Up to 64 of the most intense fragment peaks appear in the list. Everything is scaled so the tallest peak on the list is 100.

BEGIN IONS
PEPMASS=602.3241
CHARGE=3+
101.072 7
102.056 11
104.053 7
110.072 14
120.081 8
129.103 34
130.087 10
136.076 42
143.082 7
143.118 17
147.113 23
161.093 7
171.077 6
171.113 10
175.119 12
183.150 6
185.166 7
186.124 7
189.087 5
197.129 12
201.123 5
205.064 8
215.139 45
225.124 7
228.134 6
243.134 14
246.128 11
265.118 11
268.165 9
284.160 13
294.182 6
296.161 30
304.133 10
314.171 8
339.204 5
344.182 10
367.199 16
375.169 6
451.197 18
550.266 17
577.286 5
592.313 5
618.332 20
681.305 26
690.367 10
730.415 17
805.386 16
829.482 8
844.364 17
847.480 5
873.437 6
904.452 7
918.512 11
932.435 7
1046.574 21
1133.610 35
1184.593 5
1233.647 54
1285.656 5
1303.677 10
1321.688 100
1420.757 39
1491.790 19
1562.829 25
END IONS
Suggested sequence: ELAAVSTSGAAQRPATFK
P(correct): 0.99
Competing matches: none in contention
Theoretical neutral mass: 1803.9479 Da
Mass error: +1.4 ppm
Explained intensity: 55%
Cleavages seen: 10 of 17
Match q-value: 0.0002
Protein: RNA polymerase II-associated protein 3 (30J2.25, Q585V5)
Protein's organism: Trypanosoma brucei
Precursor neutral mass: 1803.950 Da
Residues whose order the peaks leave open: E1-L2, S6-T7, G9-A10, Q12-T16
Ion assignments: y(1) (147.113), y(2) (294.182), y(7) (847.480), y(8) (918.512), y(10) (1046.574), y(11) (1133.610), y(13) (1321.688), y(14) (1420.757), y(15) (1491.790), y(16) (1562.829), b(2) (243.134), b(3) (314.171), y(1)-H2O (129.103), y(1)-NH3 (130.087), y(13)-H2O (1303.677), b(2)-H2O (225.124), b(3)-H2O (296.161), b(4)-H2O (367.199), a(1) (102.056), a(2) (215.139), internal-AA (143.082), internal-AV-CO (143.118), internal-ST-CO (161.093), internal-ST-H2O (171.077), internal-AV (171.113), internal-ST (189.087), imm. Q (101.072), imm. F (120.081)

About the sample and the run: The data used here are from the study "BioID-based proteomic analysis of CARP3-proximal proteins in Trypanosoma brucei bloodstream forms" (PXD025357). Organism(s): Trypanosoma brucei. Conditions of this sample: material: cells; time: bloodstream form. The digesting enzyme was trypsin. Instrument | Q Exactive. Note that fragments of known charge are reported as if singly charged.